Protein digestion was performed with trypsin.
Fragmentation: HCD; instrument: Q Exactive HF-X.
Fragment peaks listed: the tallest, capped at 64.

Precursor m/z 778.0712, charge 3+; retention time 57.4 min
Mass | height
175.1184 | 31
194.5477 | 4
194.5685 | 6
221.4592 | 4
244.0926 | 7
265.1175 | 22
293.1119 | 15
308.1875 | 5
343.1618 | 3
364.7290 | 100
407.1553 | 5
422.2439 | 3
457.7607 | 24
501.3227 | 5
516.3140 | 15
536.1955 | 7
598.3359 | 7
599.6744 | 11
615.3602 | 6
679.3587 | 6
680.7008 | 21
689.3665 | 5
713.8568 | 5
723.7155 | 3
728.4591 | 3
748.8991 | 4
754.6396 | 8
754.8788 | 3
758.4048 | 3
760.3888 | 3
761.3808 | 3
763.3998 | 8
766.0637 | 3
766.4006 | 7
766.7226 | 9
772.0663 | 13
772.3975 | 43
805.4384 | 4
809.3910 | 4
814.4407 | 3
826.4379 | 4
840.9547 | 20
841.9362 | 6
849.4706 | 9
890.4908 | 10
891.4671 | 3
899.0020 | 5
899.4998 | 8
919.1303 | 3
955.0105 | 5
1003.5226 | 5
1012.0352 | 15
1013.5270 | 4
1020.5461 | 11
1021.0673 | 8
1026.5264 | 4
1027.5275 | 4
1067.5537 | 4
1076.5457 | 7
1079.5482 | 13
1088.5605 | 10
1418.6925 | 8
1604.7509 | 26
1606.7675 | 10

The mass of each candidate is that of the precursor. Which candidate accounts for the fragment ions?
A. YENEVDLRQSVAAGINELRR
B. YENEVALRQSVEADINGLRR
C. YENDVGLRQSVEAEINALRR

Answer: B (YENEVALRQSVEADINGLRR). Ion matches (b and y): 8 for A, 18 for B and 5 for C.

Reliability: 99%
What each peak is: 175.1184 y1; 501.3227 y4; 615.3602 y5; 308.1875 y5^2+; 728.4591 y6; 364.7290 y6^2+; 422.2439 y7^2+; 457.7607 y8^2+; 679.3587 y12^2+; 849.4706 y15^2+; 899.0020 y16^2+; 1020.5461 y18^2+; 680.7008 y18^3+; 723.7155 y19^3+; 293.1119 b2; 407.1553 b3; 536.1955 b4; 1418.6925 b12; 1604.7509 b14; 1079.5482 b19^2+; 598.3359 y5-NH3; 826.4379 y7-NH3; 1026.5264 y9-NH3; 748.8991 y13-NH3^2+; 805.4384 y14-NH3^2+; 840.9547 y15-NH3^2+; 890.4908 y16-NH3^2+; 955.0105 y17-NH3^2+; 1012.0352 y18-NH3^2+; 1076.5457 y19-NH3^2+; 265.1175 a2; 772.0663 p-H2O^3+; 772.3975 p-NH3^3+; 244.0926 internal EN; 343.1618 internal NEV; 899.4998 y16^2+ isotope; 1027.5275 y9-NH3 isotope